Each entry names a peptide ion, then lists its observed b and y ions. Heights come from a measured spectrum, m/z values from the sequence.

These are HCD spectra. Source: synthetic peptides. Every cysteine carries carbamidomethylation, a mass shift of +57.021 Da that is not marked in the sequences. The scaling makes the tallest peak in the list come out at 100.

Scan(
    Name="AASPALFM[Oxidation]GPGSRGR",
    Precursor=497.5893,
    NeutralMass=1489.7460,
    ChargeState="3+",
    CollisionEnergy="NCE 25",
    mz_values=[143.081, 175.119, 230.114, 343.688, 398.203, 417.206, 490.740, 511.287, 547.282, 582.801, 631.327, 674.843, 686.369, 710.362],
    intensity_values=[16, 1, 15, 2, 1, 5, 28, 1, 37, 38, 100, 53, 1, 7],
    assignment=["b2", "y1", "b3", "y7^2+", "b5", "y8^2+", "y9^2+", "b6", "y10^2+", "y11^2+", "y12^2+", "y13^2+", "y7", "y14^2+"]
)

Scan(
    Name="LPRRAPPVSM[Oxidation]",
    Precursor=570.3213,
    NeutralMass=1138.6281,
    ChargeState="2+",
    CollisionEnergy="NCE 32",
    mz_values=[166.053, 253.085, 367.245, 444.282, 449.206, 465.253, 487.798, 513.779, 523.346, 546.259, 594.383, 617.296, 773.397],
    intensity_values=[100, 88, 16, 27, 17, 9, 51, 14, 28, 92, 66, 7, 10],
    assignment=["y1", "y2", "b3", "b8^2+", "y4", "y8^2+", "b9^2+", "y9^2+", "b4", "y5", "b5", "y6", "y7"]
)

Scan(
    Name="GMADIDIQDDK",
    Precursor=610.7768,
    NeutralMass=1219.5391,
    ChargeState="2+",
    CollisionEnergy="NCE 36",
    mz_values=[147.113, 189.069, 260.106, 262.140, 375.133, 377.167, 505.225, 618.309, 733.336, 846.420, 961.447, 1032.484],
    intensity_values=[24, 100, 22, 48, 25, 51, 54, 64, 85, 42, 45, 54],
    assignment=["y1", "b2", "b3", "y2", "b4", "y3", "y4", "y5", "y6", "y7", "y8", "y9"]
)

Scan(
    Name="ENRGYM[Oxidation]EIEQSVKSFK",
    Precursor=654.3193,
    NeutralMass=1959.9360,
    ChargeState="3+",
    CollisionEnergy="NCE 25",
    mz_values=[147.113, 294.181, 348.208, 381.213, 384.161, 400.194, 412.237, 448.682, 476.759, 505.224, 509.308, 533.301, 569.745, 608.377, 620.279, 633.775, 671.340, 677.291, 695.409, 767.314, 823.467, 834.388, 859.433, 896.357, 907.923, 916.454, 952.510, 1009.441, 1065.594, 1138.483, 1194.636, 1452.642],
    intensity_values=[31, 8, 7, 27, 16, 6, 22, 75, 21, 31, 20, 23, 22, 23, 16, 10, 7, 7, 61, 20, 63, 12, 4, 73, 16, 6, 100, 26, 11, 20, 7, 5],
    assignment=["y1", "y2", "y6^2+", "y3", "b6^2+", "b3", "y7^2+", "b7^2+", "y8^2+", "b8^2+", "y4", "y9^2+", "b9^2+", "y5", "b5", "b10^2+", "y11^2+", "b11^2+", "y6", "b6", "y7", "b14^2+", "y14^2+", "b7", "b15^2+", "y15^2+", "y8", "b8", "y9", "b9", "y10", "b12"]
)

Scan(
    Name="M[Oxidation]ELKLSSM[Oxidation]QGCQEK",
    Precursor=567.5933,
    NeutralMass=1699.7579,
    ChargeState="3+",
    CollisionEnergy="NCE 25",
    mz_values=[147.113, 276.155, 277.085, 311.137, 375.166, 390.169, 403.210, 404.214, 448.684, 476.728, 492.200, 518.264, 535.716, 540.757, 564.245, 569.268, 592.258, 621.266, 631.348, 656.305, 712.847, 718.380, 749.325, 777.369, 805.412, 896.360, 952.448, 983.392, 1070.424, 1183.508],
    intensity_values=[18, 9, 25, 3, 10, 13, 5, 4, 14, 14, 11, 2, 6, 15, 18, 8, 8, 84, 6, 37, 100, 7, 59, 29, 7, 5, 9, 6, 3, 3],
    assignment=["y1", "y2", "b2", "y5^2+", "y6^2+", "b3", "b7^2+", "y3", "y7^2+", "b8^2+", "y8^2+", "b4", "y9^2+", "b9^2+", "y4", "b10^2+", "y10^2+", "y5", "b5", "y11^2+", "y12^2+", "b6", "y6", "y13^2+", "b7", "y7", "b8", "y8", "y9", "y10"]
)

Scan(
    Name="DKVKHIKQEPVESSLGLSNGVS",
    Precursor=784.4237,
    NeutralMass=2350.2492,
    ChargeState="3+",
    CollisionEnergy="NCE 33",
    mz_values=[205.118, 244.129, 343.198, 471.293, 553.819, 651.880, 716.401, 721.436, 759.917, 803.433, 859.975, 888.486, 945.028, 988.544, 1045.566, 1074.076, 1106.632],
    intensity_values=[17, 19, 26, 8, 19, 17, 88, 21, 14, 36, 38, 100, 74, 28, 21, 99, 15],
    assignment=["y2", "b2", "b3", "b4", "b9^2+", "b11^2+", "b12^2+", "b6", "b13^2+", "b14^2+", "b15^2+", "b16^2+", "b17^2+", "b18^2+", "b19^2+", "b20^2+", "b9"]
)

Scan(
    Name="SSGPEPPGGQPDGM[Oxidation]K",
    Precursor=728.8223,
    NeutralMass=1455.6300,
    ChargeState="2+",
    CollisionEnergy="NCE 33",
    mz_values=[147.113, 175.071, 232.093, 294.148, 329.146, 351.170, 451.705, 458.188, 466.197, 500.232, 555.241, 563.249, 613.280, 641.790, 691.308, 709.315, 748.329, 805.351, 894.395, 902.404, 999.456, 1106.475, 1128.499],
    intensity_values=[3, 2, 1, 2, 4, 9, 8, 22, 1, 100, 2, 22, 7, 9, 2, 2, 4, 8, 7, 26, 88, 1, 2],
    assignment=["y1", "b2", "b3", "y2", "b4", "y3", "y9^2+", "b5", "y4", "y10^2+", "b6", "y5", "y12^2+", "y13^2+", "y6", "b8", "y7", "y8", "b10", "y9", "y10", "b12", "y11"]
)

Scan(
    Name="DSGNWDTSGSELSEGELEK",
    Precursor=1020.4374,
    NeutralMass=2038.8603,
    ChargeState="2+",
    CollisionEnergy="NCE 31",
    mz_values=[147.113, 203.066, 260.088, 276.155, 374.131, 389.239, 518.282, 560.210, 575.304, 675.237, 704.346, 776.285, 791.378, 863.317, 904.462, 1033.505, 1120.537, 1177.558, 1264.590, 1365.638, 1480.665, 1666.744],
    intensity_values=[24, 37, 7, 26, 63, 44, 16, 43, 94, 7, 42, 7, 100, 4, 48, 30, 30, 78, 82, 68, 72, 14],
    assignment=["y1", "b2", "b3", "y2", "b4", "y3", "y4", "b5", "y5", "b6", "y6", "b7", "y7", "b8", "y8", "y9", "y10", "y11", "y12", "y13", "y14", "y15"]
)

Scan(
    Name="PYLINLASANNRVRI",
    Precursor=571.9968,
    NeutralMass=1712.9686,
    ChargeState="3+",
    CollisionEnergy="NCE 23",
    mz_values=[132.102, 261.123, 374.207, 421.751, 465.267, 487.292, 500.786, 557.328, 601.334, 614.349, 670.891, 714.419, 727.434, 808.965],
    intensity_values=[1, 36, 20, 1, 4, 7, 14, 10, 1, 44, 54, 1, 100, 30],
    assignment=["y1", "b2", "b3", "y7^2+", "y8^2+", "b4", "y9^2+", "y10^2+", "b5", "y11^2+", "y12^2+", "b6", "y13^2+", "y14^2+"]
)